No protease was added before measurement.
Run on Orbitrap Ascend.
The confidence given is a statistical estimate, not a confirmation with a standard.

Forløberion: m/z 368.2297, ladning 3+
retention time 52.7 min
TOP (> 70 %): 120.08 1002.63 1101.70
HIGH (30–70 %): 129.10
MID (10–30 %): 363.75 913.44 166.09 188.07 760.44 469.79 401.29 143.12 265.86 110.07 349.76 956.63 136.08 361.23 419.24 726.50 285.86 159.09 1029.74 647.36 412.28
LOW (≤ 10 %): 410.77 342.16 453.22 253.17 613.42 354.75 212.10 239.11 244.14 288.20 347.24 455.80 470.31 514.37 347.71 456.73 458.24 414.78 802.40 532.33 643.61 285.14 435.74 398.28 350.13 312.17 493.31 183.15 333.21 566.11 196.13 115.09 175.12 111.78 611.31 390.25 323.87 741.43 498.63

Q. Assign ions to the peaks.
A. y(1) (166.09) | b(2) (244.14) | b(5) (613.42) | b(6) (726.50) | b(6)++ (363.75) | b(7)++ (412.28) | b(6)-H2O++ (354.75) | immonium F (120.08)

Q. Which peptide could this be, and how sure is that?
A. RSKKLLPNF
Estimated probability: 0.99
Lower-ranked matches: none close

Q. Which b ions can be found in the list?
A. b2, b5, b6 and b7.

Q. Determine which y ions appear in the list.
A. y1.

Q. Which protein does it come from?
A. AMP deaminase 3 (AMPD3, Q01432), residues 481 to 489.

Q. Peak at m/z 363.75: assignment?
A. m/z 363.75 is b(6)++: the first 6 residues (RSKKLL), charge 2+.